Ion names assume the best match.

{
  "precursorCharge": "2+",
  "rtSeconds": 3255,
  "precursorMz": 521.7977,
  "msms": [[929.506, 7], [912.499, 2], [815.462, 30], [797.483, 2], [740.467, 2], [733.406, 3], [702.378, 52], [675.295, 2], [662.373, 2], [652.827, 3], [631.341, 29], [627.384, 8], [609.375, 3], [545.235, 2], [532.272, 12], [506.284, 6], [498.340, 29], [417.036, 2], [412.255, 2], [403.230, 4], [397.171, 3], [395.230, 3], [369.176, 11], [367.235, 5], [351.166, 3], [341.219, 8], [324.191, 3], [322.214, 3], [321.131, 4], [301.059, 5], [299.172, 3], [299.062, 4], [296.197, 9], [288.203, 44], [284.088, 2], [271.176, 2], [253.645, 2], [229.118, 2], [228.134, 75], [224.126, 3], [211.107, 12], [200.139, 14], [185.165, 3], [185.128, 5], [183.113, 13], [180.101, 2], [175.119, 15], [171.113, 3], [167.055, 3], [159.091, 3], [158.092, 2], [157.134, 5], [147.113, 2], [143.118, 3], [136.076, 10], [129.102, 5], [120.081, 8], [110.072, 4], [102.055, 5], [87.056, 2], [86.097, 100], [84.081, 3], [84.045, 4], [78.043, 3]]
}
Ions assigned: 175.12 is y1 | 288.20 is y2 | 403.23 is y3 | 532.27 is y4 | 631.34 is y5 | 702.38 is y6 | 815.46 is y7 | 929.51 is y8 | 228.13 is b2 | 341.22 is b3 | 412.26 is b4 | 158.09 is y1-NH3 | 271.18 is y2-NH3 | 211.11 is b2-NH3 | 324.19 is b3-NH3 | 395.23 is b4-NH3 | 200.14 is a2 | 143.12 is int. AV-CO | 157.13 is int. IA-CO | 171.11 is int. AV | 185.13 is int. IA | 229.12 is int. VE | 299.17 is int. NIA | 84.05 is E-H2O immonium | 86.10 is L/I immonium | 87.06 is N immonium | 102.06 is E immonium
Peptide call: LNIAVEDLR
Assignment confidence: 0.99
Molecular formula: C45H79N13O15
Calculated monoisotopic mass: 1041.5819 Da
Precursor error: -1.0 ppm
Share of listed intensity explained: 71%
Backbone bonds with an ion: 8 of 8
Residues the ladder does not order: none

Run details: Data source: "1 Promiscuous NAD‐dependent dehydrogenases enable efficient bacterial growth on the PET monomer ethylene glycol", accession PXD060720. Species: Paracoccus denitrificans SD1. Recorded for this sample: material: cells. enzyme=trypsin. Fragment spectra were generated by HCD and measured on Orbitrap Exploris 480.